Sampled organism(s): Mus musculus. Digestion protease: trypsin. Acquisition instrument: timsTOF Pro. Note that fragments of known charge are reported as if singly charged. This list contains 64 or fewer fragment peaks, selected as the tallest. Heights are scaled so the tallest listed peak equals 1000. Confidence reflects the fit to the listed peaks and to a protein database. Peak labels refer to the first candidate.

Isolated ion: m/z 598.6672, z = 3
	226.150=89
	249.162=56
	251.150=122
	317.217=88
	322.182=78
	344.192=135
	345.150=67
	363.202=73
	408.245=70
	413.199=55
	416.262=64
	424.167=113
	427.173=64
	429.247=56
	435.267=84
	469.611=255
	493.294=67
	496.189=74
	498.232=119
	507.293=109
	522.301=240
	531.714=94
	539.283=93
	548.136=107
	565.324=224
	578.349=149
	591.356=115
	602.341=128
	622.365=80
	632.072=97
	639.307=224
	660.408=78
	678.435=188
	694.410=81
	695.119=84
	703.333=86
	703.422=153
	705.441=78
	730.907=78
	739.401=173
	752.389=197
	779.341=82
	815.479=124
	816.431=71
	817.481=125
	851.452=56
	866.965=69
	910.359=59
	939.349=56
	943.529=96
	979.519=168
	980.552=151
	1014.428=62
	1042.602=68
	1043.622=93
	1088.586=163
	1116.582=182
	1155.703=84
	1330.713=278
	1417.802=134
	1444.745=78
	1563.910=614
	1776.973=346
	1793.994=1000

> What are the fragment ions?
y3 +LGK at 317.217, y5 +TF at 565.324, y7 +HL at 815.479, y7++ at 408.245, y8 +Q at 943.529, y9 +V at 1042.602, y10 +I at 1155.703, y10++ at 578.349, y12++ +HL at 703.422, y14 +SA at 1563.910, b6 at 639.307, b7 +I at 752.389, b8 +V at 851.452, b9 +Q at 979.519, b10 +H at 1116.582, b12 +LT at 1330.713, b13++ +F at 739.401, y6-H2O at 660.408, y12-H2O++ at 694.410, a10 at 1088.586, prec at 1793.994

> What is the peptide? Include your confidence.
TESAHLIVQHLTFLGK
Confidence in the match: 0.99

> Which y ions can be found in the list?
y3, y5, y7, y8, y9, y10, y12 and y14.

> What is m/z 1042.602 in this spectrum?
The signal at m/z 1042.602 is annotated y9: the last 9 residues (VQHLTFLGK), charge 1+.